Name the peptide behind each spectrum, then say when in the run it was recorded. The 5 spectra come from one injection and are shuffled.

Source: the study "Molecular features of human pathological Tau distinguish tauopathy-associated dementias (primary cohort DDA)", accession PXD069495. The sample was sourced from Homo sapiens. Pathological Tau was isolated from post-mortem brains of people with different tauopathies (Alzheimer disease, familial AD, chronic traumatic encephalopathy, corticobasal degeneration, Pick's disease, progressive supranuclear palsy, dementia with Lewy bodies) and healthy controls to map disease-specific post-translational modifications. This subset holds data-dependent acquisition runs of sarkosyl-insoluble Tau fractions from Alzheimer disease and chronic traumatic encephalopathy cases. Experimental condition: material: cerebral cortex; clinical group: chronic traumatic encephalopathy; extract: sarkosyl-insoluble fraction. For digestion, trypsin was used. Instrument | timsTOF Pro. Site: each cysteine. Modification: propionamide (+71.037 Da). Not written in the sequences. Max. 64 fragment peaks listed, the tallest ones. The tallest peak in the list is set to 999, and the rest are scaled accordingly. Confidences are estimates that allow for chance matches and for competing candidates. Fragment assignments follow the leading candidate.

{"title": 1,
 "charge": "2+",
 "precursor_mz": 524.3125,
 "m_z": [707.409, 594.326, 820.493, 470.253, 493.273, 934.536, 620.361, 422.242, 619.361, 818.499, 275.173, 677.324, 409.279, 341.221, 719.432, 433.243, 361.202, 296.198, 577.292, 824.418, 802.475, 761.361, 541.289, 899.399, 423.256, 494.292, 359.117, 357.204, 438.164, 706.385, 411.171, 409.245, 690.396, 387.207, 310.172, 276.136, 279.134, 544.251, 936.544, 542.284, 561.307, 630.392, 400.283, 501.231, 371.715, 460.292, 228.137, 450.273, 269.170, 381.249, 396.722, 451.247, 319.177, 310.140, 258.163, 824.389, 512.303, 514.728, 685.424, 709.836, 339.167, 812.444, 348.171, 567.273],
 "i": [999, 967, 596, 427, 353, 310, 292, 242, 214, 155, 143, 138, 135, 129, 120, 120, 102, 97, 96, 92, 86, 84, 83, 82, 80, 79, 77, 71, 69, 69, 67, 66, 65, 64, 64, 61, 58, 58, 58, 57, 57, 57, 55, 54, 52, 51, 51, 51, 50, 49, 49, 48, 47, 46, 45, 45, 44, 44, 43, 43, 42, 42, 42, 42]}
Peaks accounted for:
| m/z | ion |
|---|---|
| 228.137 | b2 |
| 275.173 | y2 |
| 276.136 | internal-FQ |
| 341.221 | b3 |
| 422.242 | y3 |
| 433.243 | internal-LTAF |
| 493.273 | y4 |
| 577.292 | y5-NH3 |
| 594.326 | y5 |
| 707.409 | y6 |
| 802.475 | y7-H2O |
| 820.493 | y7 |
| 934.536 | y8 |
Assignment: LNILTAFQK
P(correct): 0.99
Recorded at 68.2 min

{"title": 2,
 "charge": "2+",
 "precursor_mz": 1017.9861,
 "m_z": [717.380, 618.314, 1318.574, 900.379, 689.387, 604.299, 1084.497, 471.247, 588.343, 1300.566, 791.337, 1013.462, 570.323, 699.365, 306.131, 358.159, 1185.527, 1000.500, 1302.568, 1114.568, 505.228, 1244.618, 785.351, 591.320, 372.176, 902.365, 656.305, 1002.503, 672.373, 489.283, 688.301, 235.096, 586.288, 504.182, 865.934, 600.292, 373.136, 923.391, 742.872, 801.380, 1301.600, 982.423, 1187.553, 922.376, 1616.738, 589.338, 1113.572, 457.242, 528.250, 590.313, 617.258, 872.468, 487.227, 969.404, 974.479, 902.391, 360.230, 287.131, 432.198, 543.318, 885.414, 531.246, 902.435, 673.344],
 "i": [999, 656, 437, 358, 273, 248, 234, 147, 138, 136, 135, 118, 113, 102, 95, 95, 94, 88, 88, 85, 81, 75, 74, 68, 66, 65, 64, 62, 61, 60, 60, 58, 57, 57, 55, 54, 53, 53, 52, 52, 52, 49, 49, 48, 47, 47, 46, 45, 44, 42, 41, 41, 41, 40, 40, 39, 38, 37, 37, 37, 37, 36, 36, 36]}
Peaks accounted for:
| m/z | ion |
|---|---|
| 235.096 | y2 |
| 306.131 | y3 |
| 358.159 | internal-EEV |
| 360.230 | b3 |
| 372.176 | internal-IEE |
| 373.136 | internal-QED |
| 471.247 | internal-VIEE |
| 528.250 | internal-PGELM |
| 590.313 | a5 |
| 600.292 | b5-H2O |
| 618.314 | b5 |
| 656.305 | internal-PGELMQ |
| 689.387 | a6 |
| 699.365 | b6-H2O |
| 717.380 | b6 |
| 791.337 | y7 |
| 922.376 | y8 |
| 1000.500 | b9 |
| 1113.572 | b10 |
| 1244.618 | b11 |
| 1300.566 | y12-H2O |
| 1318.574 | y12 |
| 1616.738 | b14 |
Assignment: FVIEEVPGELMQEDLATD
P(correct): 0.99
Recorded at 96.6 min

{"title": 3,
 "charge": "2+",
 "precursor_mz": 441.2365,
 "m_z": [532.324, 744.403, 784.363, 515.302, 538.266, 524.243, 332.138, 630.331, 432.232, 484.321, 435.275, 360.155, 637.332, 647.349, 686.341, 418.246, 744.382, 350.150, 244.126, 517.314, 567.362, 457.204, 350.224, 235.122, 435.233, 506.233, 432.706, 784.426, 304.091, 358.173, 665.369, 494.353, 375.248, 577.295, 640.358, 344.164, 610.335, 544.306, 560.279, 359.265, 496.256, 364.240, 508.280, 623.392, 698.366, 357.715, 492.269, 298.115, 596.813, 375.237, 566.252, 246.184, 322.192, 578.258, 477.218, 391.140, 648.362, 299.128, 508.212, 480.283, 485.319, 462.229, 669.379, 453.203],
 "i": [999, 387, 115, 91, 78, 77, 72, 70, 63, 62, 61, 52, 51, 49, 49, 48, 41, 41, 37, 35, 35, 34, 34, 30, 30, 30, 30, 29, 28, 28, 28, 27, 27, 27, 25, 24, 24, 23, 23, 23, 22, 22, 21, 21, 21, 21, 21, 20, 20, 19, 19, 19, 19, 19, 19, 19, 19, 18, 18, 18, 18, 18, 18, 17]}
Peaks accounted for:
| m/z | ion |
|---|---|
| 235.122 | b2 |
| 332.138 | b3-H2O |
| 350.150 | b3 |
| 360.155 | internal-DPF |
| 418.246 | y3-NH3 |
| 432.232 | parent-H2O^2+ |
| 435.275 | y3 |
| 515.302 | y4-NH3 |
| 532.324 | y4 |
| 630.331 | y5-NH3 |
| 647.349 | y5 |
| 744.403 | y6 |
Assignment: HPDPFLR
P(correct): 0.85
Recorded at 23.3 min

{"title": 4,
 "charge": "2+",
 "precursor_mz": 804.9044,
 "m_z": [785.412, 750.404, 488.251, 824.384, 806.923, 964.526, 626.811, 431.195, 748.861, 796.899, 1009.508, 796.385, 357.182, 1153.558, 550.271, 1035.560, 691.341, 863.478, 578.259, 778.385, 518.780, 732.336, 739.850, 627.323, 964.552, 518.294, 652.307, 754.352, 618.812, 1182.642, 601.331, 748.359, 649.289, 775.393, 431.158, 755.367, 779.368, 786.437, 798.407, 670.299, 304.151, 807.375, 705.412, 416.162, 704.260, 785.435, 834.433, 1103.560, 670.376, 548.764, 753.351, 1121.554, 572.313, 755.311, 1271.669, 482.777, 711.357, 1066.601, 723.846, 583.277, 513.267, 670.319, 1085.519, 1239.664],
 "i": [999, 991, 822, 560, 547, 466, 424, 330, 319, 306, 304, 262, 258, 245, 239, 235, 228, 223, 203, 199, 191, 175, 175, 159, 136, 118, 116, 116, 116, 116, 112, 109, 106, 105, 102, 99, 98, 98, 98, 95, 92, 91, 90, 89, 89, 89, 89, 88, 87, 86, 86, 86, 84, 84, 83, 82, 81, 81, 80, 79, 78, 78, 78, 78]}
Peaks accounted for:
| m/z | ion |
|---|---|
| 357.182 | b3 |
| 488.251 | y4 |
| 513.267 | b5 |
| 548.764 | y10^2+ |
| 583.277 | b6-NH3 |
| 601.331 | y5 |
| 626.811 | y12^2+ |
| 670.299 | b7-NH3 |
| 691.341 | y13^2+ |
| 739.850 | y14-NH3^2+ |
| 748.359 | y14^2+ |
| 785.412 | y7 |
| 796.385 | parent-NH3^2+ |
| 807.375 | b8-NH3 |
| 824.384 | b8 |
| 1009.508 | y9 |
| 1103.560 | b11-H2O |
| 1121.554 | b11 |
| 1153.558 | y11 |
Assignment: INEVGSSHPSLPSER
P(correct): 0.99
Recorded at 49.7 min

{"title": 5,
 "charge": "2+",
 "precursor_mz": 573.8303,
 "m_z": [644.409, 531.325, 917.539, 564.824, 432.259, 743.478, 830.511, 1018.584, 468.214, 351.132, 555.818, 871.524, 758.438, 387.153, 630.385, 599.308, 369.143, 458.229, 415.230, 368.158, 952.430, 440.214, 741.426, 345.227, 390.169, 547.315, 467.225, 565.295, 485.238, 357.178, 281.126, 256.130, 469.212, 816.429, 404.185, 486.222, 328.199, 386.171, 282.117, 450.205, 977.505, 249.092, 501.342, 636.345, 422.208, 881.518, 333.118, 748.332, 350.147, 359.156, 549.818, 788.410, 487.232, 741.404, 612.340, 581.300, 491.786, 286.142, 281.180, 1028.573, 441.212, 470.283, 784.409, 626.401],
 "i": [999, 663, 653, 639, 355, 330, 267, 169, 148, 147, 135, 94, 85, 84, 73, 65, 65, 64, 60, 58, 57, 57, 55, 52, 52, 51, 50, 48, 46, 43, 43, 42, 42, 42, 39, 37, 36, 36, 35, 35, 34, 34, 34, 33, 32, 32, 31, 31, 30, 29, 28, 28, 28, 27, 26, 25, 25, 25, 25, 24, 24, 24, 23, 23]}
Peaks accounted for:
| m/z | ion |
|---|---|
| 328.199 | y3-NH3 |
| 345.227 | y3 |
| 386.171 | b4-H2O |
| 387.153 | b4-NH3 |
| 404.185 | b4 |
| 415.230 | y4-NH3 |
| 432.259 | y4 |
| 485.238 | b5-H2O |
| 486.222 | b5-NH3 |
| 531.325 | y5 |
| 564.824 | parent-H2O^2+ |
| 599.308 | b6-NH3 |
| 626.401 | y6-H2O |
| 644.409 | y6 |
| 743.478 | y7 |
| 784.409 | b8-H2O |
| 830.511 | y8 |
| 917.539 | y9 |
| 1018.584 | y10 |
Assignment: QTSSVLVSGLR
P(correct): 0.99
Recorded at 40.5 min